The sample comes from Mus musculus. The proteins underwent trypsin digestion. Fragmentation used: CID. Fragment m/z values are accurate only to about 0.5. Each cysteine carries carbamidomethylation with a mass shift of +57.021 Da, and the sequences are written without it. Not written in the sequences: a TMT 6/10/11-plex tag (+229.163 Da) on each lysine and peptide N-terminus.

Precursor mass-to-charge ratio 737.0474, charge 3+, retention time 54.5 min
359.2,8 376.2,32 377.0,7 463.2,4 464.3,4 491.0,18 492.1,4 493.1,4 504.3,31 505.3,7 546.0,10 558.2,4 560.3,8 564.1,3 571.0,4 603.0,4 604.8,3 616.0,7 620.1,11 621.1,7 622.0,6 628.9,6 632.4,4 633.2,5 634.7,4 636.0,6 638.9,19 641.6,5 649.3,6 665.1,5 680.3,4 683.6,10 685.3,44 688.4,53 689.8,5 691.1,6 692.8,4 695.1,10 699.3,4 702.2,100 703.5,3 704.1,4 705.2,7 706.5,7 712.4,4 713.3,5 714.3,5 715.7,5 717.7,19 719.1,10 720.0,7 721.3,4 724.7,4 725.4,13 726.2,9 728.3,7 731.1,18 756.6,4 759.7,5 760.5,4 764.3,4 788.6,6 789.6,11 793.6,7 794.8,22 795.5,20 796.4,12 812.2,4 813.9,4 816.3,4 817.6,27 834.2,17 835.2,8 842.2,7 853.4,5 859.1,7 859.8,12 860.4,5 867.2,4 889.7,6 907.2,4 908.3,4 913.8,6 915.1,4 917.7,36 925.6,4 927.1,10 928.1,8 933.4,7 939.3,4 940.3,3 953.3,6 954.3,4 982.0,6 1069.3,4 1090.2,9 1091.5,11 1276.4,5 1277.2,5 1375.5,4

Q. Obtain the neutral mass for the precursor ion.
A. 2208.120 Da; that is (m/z − 1.00728) times 3.

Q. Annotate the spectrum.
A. b(1) or y(1)-NH3 = 359.2; y(1) = 376.2; y(2) = 504.3; y(2) isotope = 505.3; b(10)++ = 546.0; b(11)++ = 638.9; b(12)++ = 688.4; y(4)-NH3 = 702.2; b(6) = 714.3; y(4) = 719.1; precursor-H2O+++ = 731.1; b(14)++ = 789.6; y(5)-H2O = 816.3; y(5) = 834.2; y(5) isotope = 835.2; b(16)++ = 917.7; b(9) = 927.1; b(9) isotope = 928.1; y(6) = 933.4; b(10) = 1090.2; b(11) = 1276.4; b(12) = 1375.5

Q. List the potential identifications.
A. EPSGGGGGVYWVDSQQK
How sure: 0.99

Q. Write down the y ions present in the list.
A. y1, y2, y4, y5 and y6.